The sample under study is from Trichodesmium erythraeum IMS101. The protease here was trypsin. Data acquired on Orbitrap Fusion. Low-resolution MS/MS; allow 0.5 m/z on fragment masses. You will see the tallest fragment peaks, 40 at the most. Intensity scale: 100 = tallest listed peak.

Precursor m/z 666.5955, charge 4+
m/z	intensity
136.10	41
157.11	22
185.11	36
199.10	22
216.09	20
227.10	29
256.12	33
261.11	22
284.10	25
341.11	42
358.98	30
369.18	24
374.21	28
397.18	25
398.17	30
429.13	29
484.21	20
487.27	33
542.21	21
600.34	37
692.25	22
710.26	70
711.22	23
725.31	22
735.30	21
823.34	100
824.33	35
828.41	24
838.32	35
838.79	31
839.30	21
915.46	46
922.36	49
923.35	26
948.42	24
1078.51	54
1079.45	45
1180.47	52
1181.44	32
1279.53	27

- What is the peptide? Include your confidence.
  * IAAIGQTFDAPEGLVTMNVNHHISK | 0.99

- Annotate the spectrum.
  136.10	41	none
157.11	22	a2+
185.11	36	b2+
199.10	22	none
216.09	20	y2-H2O+
227.10	29	none
256.12	33	b3+
261.11	22	none
284.10	25	none
341.11	42	none
358.98	30	none
369.18	24	b4+
374.21	28	none
397.18	25	none
398.17	30	a5+
429.13	29	none
484.21	20	y4+
487.27	33	none
542.21	21	none
600.34	37	none
692.25	22	none
710.26	70	none
711.22	23	none
725.31	22	y13++
735.30	21	y6+
823.34	100	none
824.33	35	none
828.41	24	none
838.32	35	y15++
838.79	31	none
839.30	21	none
915.46	46	b18++
922.36	49	none
923.35	26	none
948.42	24	y8+
1078.51	54	none
1079.45	45	y9+
1180.47	52	y10+
1181.44	32	y10+ M+1
1279.53	27	y11+

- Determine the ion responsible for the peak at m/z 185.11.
  You are looking at b2+ at m/z 185.11, which corresponds to the first 2 residues (IA), charge 1+.

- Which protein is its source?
  Extracellular ligand-binding receptor (Tery_0130, Q11A49), residues 346 to 370.

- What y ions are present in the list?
  y4, y6, y8, y9, y10, y11, y13 and y15.

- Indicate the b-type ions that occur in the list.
  b2, b3, b4 and b18.